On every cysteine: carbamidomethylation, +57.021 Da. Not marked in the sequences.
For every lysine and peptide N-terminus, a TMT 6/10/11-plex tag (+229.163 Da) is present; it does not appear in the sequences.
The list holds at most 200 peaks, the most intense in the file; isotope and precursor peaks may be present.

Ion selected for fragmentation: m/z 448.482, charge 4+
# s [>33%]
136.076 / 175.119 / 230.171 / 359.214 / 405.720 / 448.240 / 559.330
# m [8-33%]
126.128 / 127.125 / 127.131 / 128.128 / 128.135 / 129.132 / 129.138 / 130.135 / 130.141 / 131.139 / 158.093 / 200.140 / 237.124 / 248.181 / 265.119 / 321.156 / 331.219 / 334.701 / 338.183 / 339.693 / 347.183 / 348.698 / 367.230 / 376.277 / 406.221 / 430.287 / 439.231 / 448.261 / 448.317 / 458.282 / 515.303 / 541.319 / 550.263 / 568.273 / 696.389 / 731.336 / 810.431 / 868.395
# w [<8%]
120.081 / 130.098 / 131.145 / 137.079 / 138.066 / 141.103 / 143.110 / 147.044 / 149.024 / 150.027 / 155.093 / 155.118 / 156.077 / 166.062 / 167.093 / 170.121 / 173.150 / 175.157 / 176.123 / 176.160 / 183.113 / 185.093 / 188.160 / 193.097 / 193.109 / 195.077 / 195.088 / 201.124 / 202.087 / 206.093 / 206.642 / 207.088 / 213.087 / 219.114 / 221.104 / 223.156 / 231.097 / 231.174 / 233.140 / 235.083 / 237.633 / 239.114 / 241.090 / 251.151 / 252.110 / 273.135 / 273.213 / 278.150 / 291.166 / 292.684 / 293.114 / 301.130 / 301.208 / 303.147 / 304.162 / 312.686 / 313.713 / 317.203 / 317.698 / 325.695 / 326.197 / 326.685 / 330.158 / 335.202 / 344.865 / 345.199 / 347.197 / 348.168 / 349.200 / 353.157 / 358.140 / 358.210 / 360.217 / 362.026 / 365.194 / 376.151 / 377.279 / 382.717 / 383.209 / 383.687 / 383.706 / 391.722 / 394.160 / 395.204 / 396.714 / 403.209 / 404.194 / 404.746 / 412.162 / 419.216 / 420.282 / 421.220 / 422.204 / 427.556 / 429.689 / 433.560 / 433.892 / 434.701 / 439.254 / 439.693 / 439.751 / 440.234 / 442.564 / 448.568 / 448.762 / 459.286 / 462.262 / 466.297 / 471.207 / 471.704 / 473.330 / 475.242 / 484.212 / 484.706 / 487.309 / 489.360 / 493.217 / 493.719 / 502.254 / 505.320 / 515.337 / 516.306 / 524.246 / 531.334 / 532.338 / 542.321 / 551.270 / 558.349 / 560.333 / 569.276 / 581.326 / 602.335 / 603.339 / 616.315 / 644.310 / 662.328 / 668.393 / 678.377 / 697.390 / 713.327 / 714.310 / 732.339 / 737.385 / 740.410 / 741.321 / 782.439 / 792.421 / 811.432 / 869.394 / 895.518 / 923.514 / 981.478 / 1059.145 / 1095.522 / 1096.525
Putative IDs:
1. EVTHNIHYETYR, 99%
Bond coverage: 11 of 11
Observed mass: 1789.899 Da
Assigned peaks: 175.119 [y1 +R], 338.183 [y2 +Y], 439.231 [y3 +T], 568.273 [y4 +E], 731.336 [y5 +Y], 868.395 [y6 +H], 434.701 [y6++], 981.478 [y7 +I], 1095.522 [y8 +N], 359.214 [b1 +E], 458.282 [b2 +V], 559.330 [b3 +T], 696.389 [b4 +H], 348.698 [b4++], 810.431 [b5 +N], 405.720 [b5++], 923.514 [b6 +I], 462.262 [b6++], 158.093 [y1-NH3], 321.156 [y2-NH3], 421.220 [y3-H2O], 422.204 [y3-NH3], 550.263 [y4-H2O], 713.327 [y5-H2O], 714.310 [y5-NH3], 541.319 [b3-H2O], 678.377 [b4-H2O], 339.693 [b4-H2O++], 792.421 [b5-H2O], 396.714 [b5-H2O++], 331.219 [a1], 430.287 [a2], 531.334 [a3], 668.393 [a4], 782.439 [a5], 895.518 [a6], 183.113 [int(VT-H2O)], 201.124 [int(VT)], 213.087 [int(ET-H2O)], 221.104 [int(TH-H2O)], 223.156 [int(IH-CO)], 231.097 [int(ET)], 237.124 [int(TY-CO)], 239.114 [int(TH)], 251.151 [int(IH)], 252.110 [int(HN)], 265.119 [int(TY)], 273.135 [int(HY-CO)], 293.114 [int(YE)], 301.130 [int(HY)], 353.157 [int(THN)], 365.194 [int(HNI)], 376.151 [int(YET-H2O)], 394.160 [int(YET)], 502.254 [int(HNIH)], 136.076 [imm Y], 230.171 [whole tag], 126.128 [tag reporter], 127.125 [tag reporter], 127.131 [tag reporter], 128.128 [tag reporter], 128.135 [tag reporter], 129.132 [tag reporter], 129.138 [tag reporter], 130.135 [tag reporter], 130.141 [tag reporter], 131.139 [tag reporter], 131.145 [tag reporter], 137.079 [imm Y isotope], 176.123 [y1 isotope], 231.174 [whole tag isotope], 349.200 [b4++ isotope], 360.217 [b1 isotope], 406.221 [b5++ isotope], 459.286 [b2 isotope], 532.338 [a3 isotope], 542.321 [b3-H2O isotope], 551.270 [y4-H2O isotope], 560.333 [b3 isotope], 569.276 [y4 isotope], 697.390 [b4 isotope], 732.339 [y5 isotope], 811.432 [b5 isotope], 869.394 [y6 isotope], 1096.525 [y8 isotope]

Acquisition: Sample origin: Mus musculus. Recorded for this sample: material: spinal cord, Triton X-100 insoluble fraction; extract: 0.5% Triton X-100 insoluble fraction. Cleavage enzyme: trypsin. Acquired on Orbitrap Fusion Lumos.